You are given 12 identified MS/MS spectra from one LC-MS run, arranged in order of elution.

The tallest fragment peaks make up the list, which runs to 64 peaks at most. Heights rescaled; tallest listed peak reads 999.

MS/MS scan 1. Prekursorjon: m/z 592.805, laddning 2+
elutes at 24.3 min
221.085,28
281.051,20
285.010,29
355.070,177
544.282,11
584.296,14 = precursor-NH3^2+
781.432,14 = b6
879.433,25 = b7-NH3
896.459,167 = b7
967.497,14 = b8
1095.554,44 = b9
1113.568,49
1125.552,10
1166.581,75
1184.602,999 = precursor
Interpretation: RPRELEDAQA, 90%

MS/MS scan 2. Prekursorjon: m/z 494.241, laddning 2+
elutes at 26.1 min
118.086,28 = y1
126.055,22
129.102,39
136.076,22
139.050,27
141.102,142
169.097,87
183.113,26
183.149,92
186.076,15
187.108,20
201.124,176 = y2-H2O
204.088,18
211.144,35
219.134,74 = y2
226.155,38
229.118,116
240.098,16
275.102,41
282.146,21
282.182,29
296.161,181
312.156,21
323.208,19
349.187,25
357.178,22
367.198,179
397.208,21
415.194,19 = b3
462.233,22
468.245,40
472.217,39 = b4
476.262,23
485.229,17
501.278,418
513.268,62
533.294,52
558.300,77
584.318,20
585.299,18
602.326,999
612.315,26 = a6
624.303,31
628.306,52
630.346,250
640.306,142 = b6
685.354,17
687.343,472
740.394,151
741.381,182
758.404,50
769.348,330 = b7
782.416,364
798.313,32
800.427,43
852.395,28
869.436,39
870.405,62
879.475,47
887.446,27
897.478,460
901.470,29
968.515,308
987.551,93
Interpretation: REEGPAETV, 90%

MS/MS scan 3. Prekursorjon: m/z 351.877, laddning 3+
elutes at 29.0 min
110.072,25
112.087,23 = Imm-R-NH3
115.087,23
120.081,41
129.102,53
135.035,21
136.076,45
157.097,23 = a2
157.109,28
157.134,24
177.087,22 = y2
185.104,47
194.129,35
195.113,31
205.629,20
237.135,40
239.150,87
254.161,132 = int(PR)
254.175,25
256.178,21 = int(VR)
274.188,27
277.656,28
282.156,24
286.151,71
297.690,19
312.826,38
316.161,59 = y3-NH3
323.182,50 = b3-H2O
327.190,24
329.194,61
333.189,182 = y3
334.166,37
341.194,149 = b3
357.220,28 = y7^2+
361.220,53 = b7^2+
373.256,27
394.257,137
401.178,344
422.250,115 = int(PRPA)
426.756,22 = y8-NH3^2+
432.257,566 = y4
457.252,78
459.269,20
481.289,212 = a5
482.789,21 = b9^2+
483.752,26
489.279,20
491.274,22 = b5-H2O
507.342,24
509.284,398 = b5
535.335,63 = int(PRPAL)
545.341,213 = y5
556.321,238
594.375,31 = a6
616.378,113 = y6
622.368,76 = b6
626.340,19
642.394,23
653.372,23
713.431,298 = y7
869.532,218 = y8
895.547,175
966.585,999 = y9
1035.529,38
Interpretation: SPRPALVRSA, 99%

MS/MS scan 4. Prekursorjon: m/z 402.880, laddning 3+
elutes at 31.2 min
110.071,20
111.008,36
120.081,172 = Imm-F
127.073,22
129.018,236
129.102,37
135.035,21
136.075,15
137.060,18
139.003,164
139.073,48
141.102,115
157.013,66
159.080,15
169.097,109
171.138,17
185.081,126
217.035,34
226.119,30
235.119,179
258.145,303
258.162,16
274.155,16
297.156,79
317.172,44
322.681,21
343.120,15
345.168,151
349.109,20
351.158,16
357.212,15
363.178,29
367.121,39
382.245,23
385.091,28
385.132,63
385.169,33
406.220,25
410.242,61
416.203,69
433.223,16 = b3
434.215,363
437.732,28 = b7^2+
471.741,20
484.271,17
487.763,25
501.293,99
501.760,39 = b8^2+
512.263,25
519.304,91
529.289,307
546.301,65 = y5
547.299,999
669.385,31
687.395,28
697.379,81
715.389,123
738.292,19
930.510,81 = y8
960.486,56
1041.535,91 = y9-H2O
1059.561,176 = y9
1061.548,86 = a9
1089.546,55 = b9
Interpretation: FEREVGRQSV, 90%

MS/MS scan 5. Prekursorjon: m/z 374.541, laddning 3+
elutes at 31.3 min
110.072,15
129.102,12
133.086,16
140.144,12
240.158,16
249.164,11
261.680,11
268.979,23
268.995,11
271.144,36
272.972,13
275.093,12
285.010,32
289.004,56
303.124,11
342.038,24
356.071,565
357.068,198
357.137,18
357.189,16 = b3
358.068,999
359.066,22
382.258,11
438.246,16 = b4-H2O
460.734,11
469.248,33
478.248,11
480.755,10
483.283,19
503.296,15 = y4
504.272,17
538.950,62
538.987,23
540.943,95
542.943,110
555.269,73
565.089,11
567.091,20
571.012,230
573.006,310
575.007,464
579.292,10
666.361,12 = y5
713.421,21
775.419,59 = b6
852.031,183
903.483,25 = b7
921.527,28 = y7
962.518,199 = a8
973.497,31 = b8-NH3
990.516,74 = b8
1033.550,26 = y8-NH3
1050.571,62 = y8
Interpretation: AERVYRQSI, 90%

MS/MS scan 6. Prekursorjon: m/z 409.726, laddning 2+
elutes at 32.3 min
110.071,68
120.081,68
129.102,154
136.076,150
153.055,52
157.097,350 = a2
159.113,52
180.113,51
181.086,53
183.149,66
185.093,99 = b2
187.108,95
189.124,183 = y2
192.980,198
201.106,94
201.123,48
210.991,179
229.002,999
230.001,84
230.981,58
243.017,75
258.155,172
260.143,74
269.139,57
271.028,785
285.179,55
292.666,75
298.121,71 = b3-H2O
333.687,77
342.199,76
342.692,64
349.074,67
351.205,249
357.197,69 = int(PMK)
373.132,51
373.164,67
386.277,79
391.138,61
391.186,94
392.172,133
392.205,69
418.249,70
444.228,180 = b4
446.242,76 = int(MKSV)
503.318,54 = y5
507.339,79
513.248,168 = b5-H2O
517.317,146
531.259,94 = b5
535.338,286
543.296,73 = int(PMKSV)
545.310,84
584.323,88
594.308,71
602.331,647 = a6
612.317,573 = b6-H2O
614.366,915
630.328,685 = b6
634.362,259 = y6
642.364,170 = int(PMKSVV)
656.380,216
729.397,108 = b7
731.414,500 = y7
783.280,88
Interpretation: SPMKSVVA, 99%

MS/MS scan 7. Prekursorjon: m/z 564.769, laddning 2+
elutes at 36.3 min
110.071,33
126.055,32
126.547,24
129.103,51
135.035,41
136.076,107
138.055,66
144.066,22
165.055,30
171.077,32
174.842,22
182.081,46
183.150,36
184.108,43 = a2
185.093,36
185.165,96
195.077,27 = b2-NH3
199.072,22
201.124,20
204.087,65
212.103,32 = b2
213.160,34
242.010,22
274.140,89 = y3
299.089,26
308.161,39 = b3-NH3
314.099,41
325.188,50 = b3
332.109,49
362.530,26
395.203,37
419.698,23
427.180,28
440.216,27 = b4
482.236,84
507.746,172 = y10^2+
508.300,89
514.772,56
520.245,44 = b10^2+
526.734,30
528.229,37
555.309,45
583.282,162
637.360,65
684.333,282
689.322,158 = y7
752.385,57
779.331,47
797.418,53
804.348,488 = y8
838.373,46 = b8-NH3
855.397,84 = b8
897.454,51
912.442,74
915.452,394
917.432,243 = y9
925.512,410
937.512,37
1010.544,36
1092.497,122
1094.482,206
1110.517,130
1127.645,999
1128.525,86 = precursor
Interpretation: NPLDGRDSPSA, 98%

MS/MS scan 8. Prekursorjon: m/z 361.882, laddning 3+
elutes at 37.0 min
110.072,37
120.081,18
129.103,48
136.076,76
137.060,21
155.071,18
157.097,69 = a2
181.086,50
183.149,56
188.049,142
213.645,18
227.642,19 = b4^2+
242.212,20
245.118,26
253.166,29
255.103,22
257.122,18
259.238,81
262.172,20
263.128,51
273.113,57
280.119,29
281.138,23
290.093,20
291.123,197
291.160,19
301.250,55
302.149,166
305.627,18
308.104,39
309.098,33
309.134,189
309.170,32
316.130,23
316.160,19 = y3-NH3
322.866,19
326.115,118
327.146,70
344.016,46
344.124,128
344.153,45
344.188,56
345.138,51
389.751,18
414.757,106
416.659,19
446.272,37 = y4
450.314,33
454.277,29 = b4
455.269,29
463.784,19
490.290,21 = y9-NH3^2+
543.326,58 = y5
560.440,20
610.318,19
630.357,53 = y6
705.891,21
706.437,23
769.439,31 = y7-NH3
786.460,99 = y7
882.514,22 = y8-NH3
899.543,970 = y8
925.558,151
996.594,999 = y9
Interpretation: SPLRSPIRSA, 99%

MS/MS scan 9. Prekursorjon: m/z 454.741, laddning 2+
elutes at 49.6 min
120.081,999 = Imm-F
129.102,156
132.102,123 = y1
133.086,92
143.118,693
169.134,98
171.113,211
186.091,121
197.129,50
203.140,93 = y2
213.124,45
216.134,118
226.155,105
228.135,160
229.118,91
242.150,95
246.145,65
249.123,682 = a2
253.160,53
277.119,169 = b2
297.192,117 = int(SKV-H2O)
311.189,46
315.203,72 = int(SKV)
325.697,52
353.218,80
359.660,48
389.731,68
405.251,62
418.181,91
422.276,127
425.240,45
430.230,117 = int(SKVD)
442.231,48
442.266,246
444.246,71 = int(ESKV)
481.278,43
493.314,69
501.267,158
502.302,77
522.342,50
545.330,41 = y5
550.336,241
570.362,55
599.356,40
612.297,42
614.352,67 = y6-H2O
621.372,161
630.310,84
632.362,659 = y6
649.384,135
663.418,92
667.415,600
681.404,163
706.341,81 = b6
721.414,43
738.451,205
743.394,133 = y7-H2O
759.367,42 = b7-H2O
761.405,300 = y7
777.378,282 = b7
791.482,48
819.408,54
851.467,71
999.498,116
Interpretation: FESKVDAI, 99%
Likely interfering peptide: GLAPKPVQV, 2+, precursor 454.78. Ions: b2 171.113, b3 242.150, y2 246.145, y4 442.266, y5 570.362, b7 663.418, y6 667.415, y7 738.451, b8 791.482

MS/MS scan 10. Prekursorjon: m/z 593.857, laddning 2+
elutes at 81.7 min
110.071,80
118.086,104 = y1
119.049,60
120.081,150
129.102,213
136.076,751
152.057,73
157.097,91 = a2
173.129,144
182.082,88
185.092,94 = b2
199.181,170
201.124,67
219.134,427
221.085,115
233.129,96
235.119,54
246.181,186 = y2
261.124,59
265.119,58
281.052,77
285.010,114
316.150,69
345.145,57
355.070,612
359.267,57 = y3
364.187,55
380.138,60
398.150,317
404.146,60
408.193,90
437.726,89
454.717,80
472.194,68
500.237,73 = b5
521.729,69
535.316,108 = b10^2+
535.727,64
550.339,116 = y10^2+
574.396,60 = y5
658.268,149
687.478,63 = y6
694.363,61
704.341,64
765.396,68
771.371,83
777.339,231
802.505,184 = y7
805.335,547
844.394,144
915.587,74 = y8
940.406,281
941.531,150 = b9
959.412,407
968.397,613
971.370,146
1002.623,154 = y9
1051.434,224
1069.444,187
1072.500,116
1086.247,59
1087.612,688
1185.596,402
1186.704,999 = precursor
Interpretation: SPSLDLSKIKV, 90%
Likely interfering peptide: MEHPYFYTV, 2+, precursor 593.77. Ions: y2 219.134, b3 398.150, b5 658.268, b6 805.335, b7 968.397, b8 1069.444

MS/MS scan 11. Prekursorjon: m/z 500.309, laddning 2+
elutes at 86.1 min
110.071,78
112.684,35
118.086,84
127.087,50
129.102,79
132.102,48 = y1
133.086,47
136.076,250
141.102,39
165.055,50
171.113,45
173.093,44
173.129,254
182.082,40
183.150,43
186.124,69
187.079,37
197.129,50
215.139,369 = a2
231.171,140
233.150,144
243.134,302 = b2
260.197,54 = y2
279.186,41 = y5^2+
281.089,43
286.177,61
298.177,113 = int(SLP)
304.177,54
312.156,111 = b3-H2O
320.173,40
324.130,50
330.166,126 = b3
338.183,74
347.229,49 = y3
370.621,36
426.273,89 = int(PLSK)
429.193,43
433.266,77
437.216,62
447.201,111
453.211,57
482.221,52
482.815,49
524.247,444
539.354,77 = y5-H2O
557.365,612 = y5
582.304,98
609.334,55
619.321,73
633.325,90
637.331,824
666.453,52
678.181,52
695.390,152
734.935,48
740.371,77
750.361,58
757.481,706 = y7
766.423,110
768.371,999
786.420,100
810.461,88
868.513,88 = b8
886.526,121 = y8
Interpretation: LESLPLSKL, 99%
Likely interfering peptide: SLHDAIMIV, 2+, precursor 499.77. Ions: y1 118.086, y2 231.171, b3 338.183, b4 453.211, b5 524.247, b6 637.331, b7 768.371

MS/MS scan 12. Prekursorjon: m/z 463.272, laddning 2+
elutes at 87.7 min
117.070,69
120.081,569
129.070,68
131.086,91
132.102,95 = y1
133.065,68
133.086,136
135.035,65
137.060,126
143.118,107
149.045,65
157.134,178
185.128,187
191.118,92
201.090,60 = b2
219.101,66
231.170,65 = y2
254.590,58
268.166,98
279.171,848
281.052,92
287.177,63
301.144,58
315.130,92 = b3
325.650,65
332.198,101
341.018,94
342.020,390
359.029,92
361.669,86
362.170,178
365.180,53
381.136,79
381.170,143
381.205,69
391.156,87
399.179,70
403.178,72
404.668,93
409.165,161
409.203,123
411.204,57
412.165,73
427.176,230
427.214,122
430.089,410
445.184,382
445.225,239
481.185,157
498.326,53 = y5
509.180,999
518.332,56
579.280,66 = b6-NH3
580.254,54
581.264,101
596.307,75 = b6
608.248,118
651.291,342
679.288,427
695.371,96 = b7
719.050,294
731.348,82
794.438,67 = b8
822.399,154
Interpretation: AENIPAVVI, 90%

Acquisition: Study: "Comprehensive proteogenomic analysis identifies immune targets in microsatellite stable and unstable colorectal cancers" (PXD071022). The sample derives from Homo sapiens. Conditions of this sample: material: primary tumor tissue (large intestine); clinical group: mucinous adenocarcinoma; extract: HLA class I peptides (W6/32 immunoprecipitation). The analysis was done without digesting the sample with a protease. The data come from Orbitrap Ascend.